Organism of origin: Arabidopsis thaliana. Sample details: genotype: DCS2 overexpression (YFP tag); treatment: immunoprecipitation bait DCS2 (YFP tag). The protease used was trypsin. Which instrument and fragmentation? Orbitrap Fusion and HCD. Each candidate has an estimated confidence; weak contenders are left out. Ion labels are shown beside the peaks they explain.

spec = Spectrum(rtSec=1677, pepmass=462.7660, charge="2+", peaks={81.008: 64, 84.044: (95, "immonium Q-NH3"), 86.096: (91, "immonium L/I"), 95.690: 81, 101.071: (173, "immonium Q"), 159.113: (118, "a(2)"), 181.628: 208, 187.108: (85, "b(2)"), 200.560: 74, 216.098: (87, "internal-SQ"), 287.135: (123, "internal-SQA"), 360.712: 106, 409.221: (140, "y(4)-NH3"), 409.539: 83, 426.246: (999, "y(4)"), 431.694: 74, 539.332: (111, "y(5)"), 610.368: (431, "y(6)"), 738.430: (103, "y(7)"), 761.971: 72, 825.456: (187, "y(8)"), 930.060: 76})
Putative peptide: VSQAIPGPR
Certainty: 0.99
Calculated monoisotopic mass: 923.5189 Da
Mass error: -1.5 ppm
Precursor neutral mass: 923.517 Da
Cleavage: one end was not made by the enzyme